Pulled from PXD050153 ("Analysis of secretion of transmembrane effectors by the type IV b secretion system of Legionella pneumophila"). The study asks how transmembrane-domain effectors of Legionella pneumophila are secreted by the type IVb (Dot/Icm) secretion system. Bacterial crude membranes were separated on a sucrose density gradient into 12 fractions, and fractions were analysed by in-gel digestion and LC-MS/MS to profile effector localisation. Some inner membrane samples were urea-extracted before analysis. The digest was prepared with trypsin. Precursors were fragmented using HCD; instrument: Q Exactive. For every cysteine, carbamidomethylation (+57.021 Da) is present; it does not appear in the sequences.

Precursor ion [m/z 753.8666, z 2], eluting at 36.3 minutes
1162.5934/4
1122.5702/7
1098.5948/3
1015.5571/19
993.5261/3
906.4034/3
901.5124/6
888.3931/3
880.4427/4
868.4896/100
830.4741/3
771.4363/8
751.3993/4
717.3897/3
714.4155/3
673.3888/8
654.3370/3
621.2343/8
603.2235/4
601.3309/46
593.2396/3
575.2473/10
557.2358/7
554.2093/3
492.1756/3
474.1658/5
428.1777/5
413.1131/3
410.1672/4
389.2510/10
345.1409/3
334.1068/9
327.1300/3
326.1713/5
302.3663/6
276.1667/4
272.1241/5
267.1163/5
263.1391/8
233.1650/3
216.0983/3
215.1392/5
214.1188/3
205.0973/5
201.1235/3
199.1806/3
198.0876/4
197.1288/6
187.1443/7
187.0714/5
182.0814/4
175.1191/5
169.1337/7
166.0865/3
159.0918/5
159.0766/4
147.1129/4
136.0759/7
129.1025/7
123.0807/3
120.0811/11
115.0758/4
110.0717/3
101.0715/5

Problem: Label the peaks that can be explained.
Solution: y1 +R 175.1191, y2 +T 276.1667, y3 +I 389.2510, y5 +PD 601.3309, y6 +I 714.4155, y7 +G 771.4363, y8 +P 868.4896, y9 +F 1015.5571, y10 +M(ox) 1162.5934, b2 +GT 159.0766, b3 +G 216.0983, b4 +E 345.1409, b5 +M(ox) 492.1756, b9 906.4034, y10-CH4SO 1098.5948, b3-H2O 198.0876, b4-H2O 327.1300, b5-CH4SO 428.1777, b5-H2O 474.1658, b6-CH4SO 575.2473, b6-H2O 621.2343, b9-H2O 888.3931, GE internal 187.0714, IT-CO internal 187.1443, IT-H2O internal 197.1288, IT internal 215.1392, IPD internal 326.1713, GEM(ox) internal 334.1068, imm F 120.0811

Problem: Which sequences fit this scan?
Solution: {"GTGEM(ox)FPGIPDITR": "99%"}

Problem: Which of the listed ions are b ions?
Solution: b2, b3, b4, b5 and b9.

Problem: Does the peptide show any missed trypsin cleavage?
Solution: Zero missed sites.